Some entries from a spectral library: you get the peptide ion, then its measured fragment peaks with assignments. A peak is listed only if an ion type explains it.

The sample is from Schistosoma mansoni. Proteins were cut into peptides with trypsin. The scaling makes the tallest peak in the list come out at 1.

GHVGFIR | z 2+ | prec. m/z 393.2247
72.081 / 0.09 = imm V
86.097 / 0.39 = imm L/I
110.071 / 0.15 = imm H
112.087 / 0.02 = imm R-NH3
120.081 / 0.11 = imm F
158.092 / 0.06 = y1-NH3+
167.093 / 0.36 = a2+
175.119 / 0.27 = y1+
195.088 / 1.00 = b2+
205.097 / 0.02 = internal GF
209.139 / 0.06 = internal HV-CO
237.135 / 0.02 = internal HV
271.176 / 0.12 = y2-NH3+
276.146 / 0.04 = b3-H2O+
288.203 / 0.04 = y2+
294.156 / 0.05 = b3+
304.165 / 0.08 = internal VGF
364.713 / 0.02 = y6++
418.245 / 0.03 = y3-NH3+
435.270 / 0.01 = y3+
475.265 / 0.04 = y4-NH3+
492.293 / 0.76 = y4+
574.335 / 0.05 = y5-NH3+
591.362 / 0.84 = y5+
ID confidence: 99%

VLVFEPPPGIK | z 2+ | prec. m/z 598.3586
84.045 / 0.03 = imm E-H2O
84.081 / 0.07 = imm K-NH3
86.097 / 0.35 = imm L/I
102.055 / 0.02 = imm E
120.081 / 0.15 = imm F
129.102 / 0.08 = y1-H2O+
130.087 / 0.03 = y1-NH3+
147.113 / 0.04 = y1+
185.165 / 0.37 = a2+
195.113 / 0.02 = internal PP
199.108 / 0.02 = internal EP-CO
213.160 / 0.44 = b2+
219.149 / 0.09 = internal VF-CO
227.103 / 0.02 = internal EP
247.144 / 0.08 = internal VF
249.123 / 0.03 = internal FE-CO
268.166 / 0.02 = internal PGI
277.119 / 0.07 = internal FE
304.693 / 0.02 = y6++
312.228 / 0.06 = b3+
365.219 / 0.02 = internal PPGI
376.187 / 0.05 = internal VFE
414.272 / 0.12 = y4+
462.271 / 0.05 = internal PPPGI
511.324 / 0.35 = y5+
608.377 / 1.00 = y6+
719.409 / 0.11 = y7-H2O+
737.422 / 0.05 = y7+
884.487 / 0.17 = y8+
983.558 / 0.12 = y9+
ID confidence: 99%

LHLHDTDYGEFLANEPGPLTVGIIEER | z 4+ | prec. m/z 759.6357
211.142 / 0.05 = internal PL
215.139 / 0.10 = internal LT
226.083 / 0.03 = internal NE-H2O
244.093 / 0.04 = internal NE
251.150 / 0.04 = b2+
252.135 / 0.03 = internal PGP
304.162 / 0.17 = y2+
334.141 / 0.03 = internal GEF
364.235 / 0.03 = b3+
365.219 / 0.05 = internal PGPL
433.206 / 0.10 = y3+
501.296 / 0.03 = b4+
546.290 / 0.17 = y4+
591.268 / 0.03 = b10++
616.324 / 0.03 = b5+
659.373 / 0.16 = y5+
699.366 / 0.03 = b6-H2O+
716.394 / 1.00 = y6+
815.463 / 0.33 = y7+
832.398 / 0.09 = b7+
916.511 / 0.50 = y8+
995.455 / 0.04 = b8+
1052.483 / 0.03 = b9+
1126.646 / 0.17 = y10+
1181.524 / 0.26 = b10+
1183.663 / 0.07 = y11+
1280.711 / 0.16 = y12+
1328.587 / 0.21 = b11+
1512.699 / 0.04 = b13+
ID confidence: 99%